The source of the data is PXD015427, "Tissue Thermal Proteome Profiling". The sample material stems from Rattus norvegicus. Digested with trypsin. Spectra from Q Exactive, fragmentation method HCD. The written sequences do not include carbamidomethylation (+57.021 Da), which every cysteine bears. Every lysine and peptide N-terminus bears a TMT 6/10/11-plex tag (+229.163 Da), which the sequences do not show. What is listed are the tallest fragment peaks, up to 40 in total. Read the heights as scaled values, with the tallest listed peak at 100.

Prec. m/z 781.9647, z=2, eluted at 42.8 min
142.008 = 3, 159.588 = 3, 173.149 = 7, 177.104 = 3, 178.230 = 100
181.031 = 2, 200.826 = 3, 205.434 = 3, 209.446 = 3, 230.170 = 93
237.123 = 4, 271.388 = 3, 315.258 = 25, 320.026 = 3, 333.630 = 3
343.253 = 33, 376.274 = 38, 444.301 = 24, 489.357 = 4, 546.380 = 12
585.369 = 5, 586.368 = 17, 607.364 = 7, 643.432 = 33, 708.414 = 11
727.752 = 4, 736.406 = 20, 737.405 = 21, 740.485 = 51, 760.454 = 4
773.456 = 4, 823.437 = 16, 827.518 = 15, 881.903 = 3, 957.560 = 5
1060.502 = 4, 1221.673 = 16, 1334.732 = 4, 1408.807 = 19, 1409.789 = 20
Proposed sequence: ITYESPPGLK 0.99
Mods: only the fixed ones
Theoretical neutral mass: 1561.9121 Da
Mass error: +1.7 ppm
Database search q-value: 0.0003
Source protein: Cytoplasmic dynein 2 heavy chain 1 (Dync2h1, Q9JJ79)
Position in protein: 3827-3836
Protein's organism: Rattus norvegicus
Neutral mass: 1561.915 Da
Residues the ladder does not order: none
Fragment annotation: 230.170 is whole tag | 315.258 is a1+ | 343.253 is b1+ | 376.274 is y1+ | 444.301 is b2+ | 489.357 is y2+ | 546.380 is y3+ | 607.364 is b3+ | 643.432 is y4+ | 708.414 is a4+ | 736.406 is b4+ | 740.485 is y5+ | 823.437 is b5+ | 827.518 is y6+